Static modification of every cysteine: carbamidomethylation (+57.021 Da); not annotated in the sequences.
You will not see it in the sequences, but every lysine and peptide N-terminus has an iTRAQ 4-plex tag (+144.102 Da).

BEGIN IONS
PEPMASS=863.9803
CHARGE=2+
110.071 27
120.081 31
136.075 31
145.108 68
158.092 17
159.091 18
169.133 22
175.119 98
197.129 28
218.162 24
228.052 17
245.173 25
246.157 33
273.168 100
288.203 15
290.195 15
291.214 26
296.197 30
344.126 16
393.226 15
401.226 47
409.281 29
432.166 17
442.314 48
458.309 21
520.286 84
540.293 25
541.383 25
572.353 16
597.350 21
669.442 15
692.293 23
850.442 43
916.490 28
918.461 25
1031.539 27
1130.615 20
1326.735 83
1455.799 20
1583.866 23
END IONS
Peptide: QQPVVILLGWGGCR - 0.99
Molecular formula: C75[13C]3H127N22[15N]O19S
Calculated monoisotopic mass: 1725.9470 Da
Precursor error: -0.6 ppm
Share of listed intensity explained: 54%
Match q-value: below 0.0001
Species: Mus musculus
Order not fixed by the main ion series: P3-V4, G9-C13
Identified fragments: y1 = 175.119; y6 = 692.293; y8 = 918.461; y9 = 1031.539; y10 = 1130.615; y12 = 1326.735; b1 = 273.168; b2 = 401.226; b4 = 597.350; y1-NH3 = 158.092; y4-NH3 = 432.166; a1 = 245.173; int. PV-CO = 169.133; int. PV = 197.129; int. PVV = 296.197; int. PVVI = 409.281; immonium W = 159.091; cleaved tag = 145.108

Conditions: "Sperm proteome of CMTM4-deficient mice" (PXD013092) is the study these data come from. The origin of the sample is Mus musculus. Enzymatic digestion was performed using trypsin. The peptides were measured on Q Exactive.